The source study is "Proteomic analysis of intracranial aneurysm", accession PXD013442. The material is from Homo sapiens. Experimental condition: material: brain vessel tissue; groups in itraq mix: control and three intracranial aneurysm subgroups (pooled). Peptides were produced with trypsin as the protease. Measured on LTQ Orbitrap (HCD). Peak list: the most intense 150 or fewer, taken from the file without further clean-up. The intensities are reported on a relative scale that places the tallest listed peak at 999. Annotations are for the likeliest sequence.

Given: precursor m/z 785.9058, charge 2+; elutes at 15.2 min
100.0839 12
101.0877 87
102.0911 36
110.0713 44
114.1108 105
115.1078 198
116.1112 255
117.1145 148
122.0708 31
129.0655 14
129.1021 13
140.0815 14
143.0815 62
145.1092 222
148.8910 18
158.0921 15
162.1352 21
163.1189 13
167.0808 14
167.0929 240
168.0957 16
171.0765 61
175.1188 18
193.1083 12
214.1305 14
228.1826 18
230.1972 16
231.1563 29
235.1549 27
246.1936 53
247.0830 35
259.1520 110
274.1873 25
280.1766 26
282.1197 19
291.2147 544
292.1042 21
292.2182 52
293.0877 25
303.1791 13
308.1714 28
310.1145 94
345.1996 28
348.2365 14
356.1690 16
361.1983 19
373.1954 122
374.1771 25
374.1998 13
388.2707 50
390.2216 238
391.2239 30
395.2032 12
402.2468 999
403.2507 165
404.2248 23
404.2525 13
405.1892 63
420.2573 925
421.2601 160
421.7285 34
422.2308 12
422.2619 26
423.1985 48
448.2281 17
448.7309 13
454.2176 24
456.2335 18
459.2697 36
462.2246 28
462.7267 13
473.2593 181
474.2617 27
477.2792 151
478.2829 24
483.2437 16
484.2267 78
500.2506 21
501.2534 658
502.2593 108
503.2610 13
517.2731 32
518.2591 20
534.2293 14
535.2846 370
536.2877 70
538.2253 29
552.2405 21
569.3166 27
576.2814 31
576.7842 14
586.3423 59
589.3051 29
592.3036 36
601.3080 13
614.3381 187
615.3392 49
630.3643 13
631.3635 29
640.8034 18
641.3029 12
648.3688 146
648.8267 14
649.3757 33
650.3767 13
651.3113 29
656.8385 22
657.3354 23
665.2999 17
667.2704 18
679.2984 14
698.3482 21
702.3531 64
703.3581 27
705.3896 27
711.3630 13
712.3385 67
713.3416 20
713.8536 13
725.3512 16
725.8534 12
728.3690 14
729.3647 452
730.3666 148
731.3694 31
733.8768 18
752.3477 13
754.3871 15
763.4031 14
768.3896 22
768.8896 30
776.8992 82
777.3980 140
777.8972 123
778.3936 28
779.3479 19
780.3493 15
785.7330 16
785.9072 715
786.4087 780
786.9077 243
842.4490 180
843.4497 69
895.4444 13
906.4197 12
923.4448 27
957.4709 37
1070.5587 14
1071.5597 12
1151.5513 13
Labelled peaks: 291.21 [y1 +K(itraq4)]; 420.26 [y2 +E]; 535.28 [y3 +D]; 648.37 [y4 +I]; 842.45 [y5 +H(cam)]; 421.73 [y5²⁺]; 957.47 [y6 +D]; 1070.56 [y7 +I]; 656.84 [y9²⁺ +NQ]; 259.15 [b1 +(itraq4)-N]; 373.20 [b2 +N]; 501.25 [b3 +Q]; 614.34 [b4 +I]; 729.36 [b5 +D]; 923.44 [b6 +H(cam)]; 462.22 [b6²⁺]; 1151.55 [b8 +ID]; 576.28 [b8²⁺]; 640.80 [b9²⁺ +E]; 274.19 [y1-NH3]; 402.25 [y2-H2O]; 517.27 [y3-H2O]; 518.26 [y3-NH3]; 356.17 [b2-NH3]; 483.24 [b3-H2O]; 484.23 [b3-NH3]; 712.34 [b5-NH3]; 906.42 [b6-NH3]; 231.16 [a1]; 345.20 [a2]; 473.26 [a3]; 586.34 [a4]; 895.44 [a6]; 776.90 [precursor-H2O²⁺]; 777.40 [precursor-NH3²⁺]; 785.91 [precursor²⁺]; 280.18 [int(H(cam)I-CO)]; 282.12 [int(DH(cam)-CO)]; 308.17 [int(H(cam)I)]; 310.11 [int(DH(cam))]; 423.20 [int(IDH(cam))]; 538.23 [int(DH(cam)ID)]; 552.24 [int(H(cam)IDE)]; 110.07 [Imm-H]; 145.11 [whole tag]; 114.11 [reporter]; 115.11 [reporter]; 116.11 [reporter]; 117.11 [reporter]; 292.22 [y1 M+1]; 374.20 [b2 M+1]; 403.25 [y2-H2O M+1]; 404.25 [y2-H2O M+2]; 421.26 [y2 M+1]; 422.23 [y5²⁺ M+1]; 422.26 [y2 M+2]; 462.73 [b6²⁺ M+1]; 474.26 [a3 M+1]; 502.26 [b3 M+1]; 503.26 [b3 M+2]; 536.29 [y3 M+1]; 576.78 [b8²⁺ M+1]; 615.34 [b4 M+1]; 641.30 [b9²⁺ M+1]; 649.38 [y4 M+1]; 650.38 [y4 M+2]; 657.34 [y9²⁺ M+1]; 713.34 [b5-NH3 M+1]; 730.37 [b5 M+1]; 731.37 [b5 M+2]; 777.90 [precursor-NH3²⁺ M+1]; 778.39 [precursor-NH3²⁺ M+2]; 786.41 [precursor²⁺ M+1]; 786.91 [precursor²⁺ M+2]; 843.45 [y5 M+1]; 1071.56 [y7 M+1]
Peptide call: (itraq4)-NNQIDH(cam)IDEK(itraq4)
Match confidence: strong
Also possible: none
PTMs: an iTRAQ 4-plex tag on the N-terminus, carbamidomethylation on H6 and an iTRAQ 4-plex tag on K10
Molecular formula: C60[13C]6H107N19[15N]2O23
Monoisotopic mass: 1569.7991 Da
Precursor error: -1.3 ppm
Matched intensity: 81%
Protein: Lumican (LUM, P51884)
Residues: 75-84
Stretches of unproven order: none